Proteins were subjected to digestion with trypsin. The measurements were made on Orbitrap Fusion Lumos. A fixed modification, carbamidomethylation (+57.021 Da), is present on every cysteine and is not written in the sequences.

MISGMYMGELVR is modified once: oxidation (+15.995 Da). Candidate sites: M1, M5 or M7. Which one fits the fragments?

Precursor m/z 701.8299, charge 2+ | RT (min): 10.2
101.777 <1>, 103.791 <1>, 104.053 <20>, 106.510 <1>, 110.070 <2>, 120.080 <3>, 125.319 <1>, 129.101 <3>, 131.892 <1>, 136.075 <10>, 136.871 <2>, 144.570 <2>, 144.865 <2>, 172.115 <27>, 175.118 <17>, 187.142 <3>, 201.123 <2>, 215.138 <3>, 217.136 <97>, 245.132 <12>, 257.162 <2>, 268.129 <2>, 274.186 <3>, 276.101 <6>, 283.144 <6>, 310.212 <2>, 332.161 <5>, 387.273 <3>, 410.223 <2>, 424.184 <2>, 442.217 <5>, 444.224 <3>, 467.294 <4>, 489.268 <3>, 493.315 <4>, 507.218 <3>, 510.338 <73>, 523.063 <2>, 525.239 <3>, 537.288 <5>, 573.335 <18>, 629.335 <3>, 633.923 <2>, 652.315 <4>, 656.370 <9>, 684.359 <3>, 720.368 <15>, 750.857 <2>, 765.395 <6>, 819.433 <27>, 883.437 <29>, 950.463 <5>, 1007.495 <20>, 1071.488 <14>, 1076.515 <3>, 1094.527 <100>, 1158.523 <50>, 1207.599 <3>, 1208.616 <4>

The modification must be on M7, not on M5, to fit y7 2+ at 442.217, y6 at 720.368 and y7 at 883.437. The evidence from y6 at 720.368, y7 at 883.437 and y10 at 1158.523 fits M7 and not M1. The modification is on M7: MISGMYM(ox)GELVR.

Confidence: 0.99
Assignments:
M immonium: 104.053
Y immonium: 136.075
y1: 175.118
internal IS: 201.123
a2: 217.136
b2: 245.132
y2-NH3: 257.162
y2: 274.186
internal SGM: 276.101
b3: 332.161
y3: 387.273
y7-CH4SO 2+: 410.223
y7 2+: 442.217
y5: 573.335
y6-CH4SO: 656.370
y6: 720.368
y7-CH4SO: 819.433
y7: 883.437
y9-CH4SO: 1007.495
y9: 1071.488
y10-CH4SO: 1094.527
y10: 1158.523